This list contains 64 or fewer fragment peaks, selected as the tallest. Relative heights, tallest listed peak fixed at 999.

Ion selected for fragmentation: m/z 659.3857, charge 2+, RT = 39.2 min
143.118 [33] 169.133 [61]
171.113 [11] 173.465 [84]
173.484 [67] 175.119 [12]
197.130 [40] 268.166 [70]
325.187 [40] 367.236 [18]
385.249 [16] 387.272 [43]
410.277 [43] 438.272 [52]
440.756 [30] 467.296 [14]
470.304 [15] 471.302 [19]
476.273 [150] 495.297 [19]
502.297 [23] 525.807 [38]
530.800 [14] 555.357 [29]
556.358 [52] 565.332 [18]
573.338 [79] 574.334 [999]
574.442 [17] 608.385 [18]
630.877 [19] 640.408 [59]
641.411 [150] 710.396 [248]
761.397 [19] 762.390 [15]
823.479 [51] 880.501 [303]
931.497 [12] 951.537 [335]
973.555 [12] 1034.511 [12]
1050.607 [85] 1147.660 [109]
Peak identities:
- 175.119: y(1)
- 387.272: y(3)
- 502.297: y(4)
- 573.338: y(5)
- 710.396: y(6)
- 823.479: y(7)
- 880.501: y(8)
- 440.756: y(8)^2+
- 951.537: y(9)
- 476.273: y(9)^2+
- 1050.607: y(10)
- 525.807: y(10)^2+
- 1147.660: y(11)
- 574.334: y(11)^2+
- 630.877: y(12)^2+
- 171.113: b(2)
- 268.166: b(3)
- 367.236: b(4)
- 438.272: b(5)
- 495.297: b(6)
- 931.497: b(10)
- 565.332: y(11)-H2O^2+
- 143.118: a(2)
- 410.277: a(5)
- 467.296: a(6)
- 169.133: int. PV-CO
- 197.130: int. PV
- 325.187: int. PVAG
Interpretation: GLPVAGIHADLVR, probability 0.99
Formula: C59H100N18O16
Theoretical neutral mass: 1316.7565 Da
Share of listed intensity explained: 83%
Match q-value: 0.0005
Protein match: 5-methyltetrahydropteroyltriglutamate--homocysteine S-methyltransferase (met26, B6K226)
Position in protein: 307-319
Protein's organism: Schizosaccharomyces japonicus
Measured neutral mass: 1316.757 Da

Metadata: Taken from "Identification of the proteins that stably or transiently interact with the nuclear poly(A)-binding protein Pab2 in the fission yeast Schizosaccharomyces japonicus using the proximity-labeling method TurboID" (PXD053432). In terms of species, the sample is from Schizosaccharomyces japonicus. Sample details: material: vegetative cells; genotype: parental strain (untagged); treatment: no bait (parental control); extract: streptavidin enrichment of biotinylated proteins. Proteins were digested with trypsin. Spectra were recorded on Orbitrap Fusion using HCD fragmentation.